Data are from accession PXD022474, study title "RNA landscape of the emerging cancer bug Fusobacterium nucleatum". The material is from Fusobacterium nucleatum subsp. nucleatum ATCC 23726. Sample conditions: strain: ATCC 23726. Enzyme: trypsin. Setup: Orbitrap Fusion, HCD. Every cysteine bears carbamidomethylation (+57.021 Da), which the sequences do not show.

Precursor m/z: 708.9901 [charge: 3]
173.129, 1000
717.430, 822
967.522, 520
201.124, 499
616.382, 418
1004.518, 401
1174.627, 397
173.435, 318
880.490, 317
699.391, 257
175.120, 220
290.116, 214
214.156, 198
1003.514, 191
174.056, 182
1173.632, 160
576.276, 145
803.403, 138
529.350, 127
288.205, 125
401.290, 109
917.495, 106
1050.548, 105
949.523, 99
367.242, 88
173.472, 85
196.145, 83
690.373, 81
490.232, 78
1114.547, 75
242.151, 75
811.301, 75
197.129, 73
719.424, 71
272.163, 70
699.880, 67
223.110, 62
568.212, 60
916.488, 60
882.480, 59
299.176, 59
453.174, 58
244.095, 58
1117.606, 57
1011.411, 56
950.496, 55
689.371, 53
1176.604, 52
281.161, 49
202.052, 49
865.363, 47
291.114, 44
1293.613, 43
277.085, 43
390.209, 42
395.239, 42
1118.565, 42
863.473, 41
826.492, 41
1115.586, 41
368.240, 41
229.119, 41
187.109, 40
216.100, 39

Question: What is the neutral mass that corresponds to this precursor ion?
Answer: 2123.948 Da [(m/z − 1.00728) × 3].

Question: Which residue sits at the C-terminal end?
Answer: Arginine [R].

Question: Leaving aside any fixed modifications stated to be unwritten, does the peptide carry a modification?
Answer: Yes, report dioxidation on W4 and oxidation on M9.

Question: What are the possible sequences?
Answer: TVAW(diox)YDNEM(ox)SYTSQLIR - good, 90%

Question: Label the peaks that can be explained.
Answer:
  175.120 y1
  288.205 y2
  401.290 y3
  529.350 y4
  616.382 y5
  717.430 y6
  880.490 y7
  967.522 y8
  201.124 b2
  272.163 b3
  490.232 b4
  1011.411 b8
  863.473 y7-NH3
  949.523 y8-H2O
  950.496 y8-NH3
  173.129 a2
  214.156 int(QL-CO)
  216.100 int(SQ)
  242.151 int(QL)
  244.095 int(NE)
  277.085 int(EM(ox))
  290.116 int(AW(diox))
  568.212 int(AW(diox)YD)

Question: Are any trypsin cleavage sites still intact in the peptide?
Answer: No missed cleavages.

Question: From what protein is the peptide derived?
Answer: Glyceraldehyde-3-phosphate dehydrogenase (gap, D5RAR0), residues 309 to 325.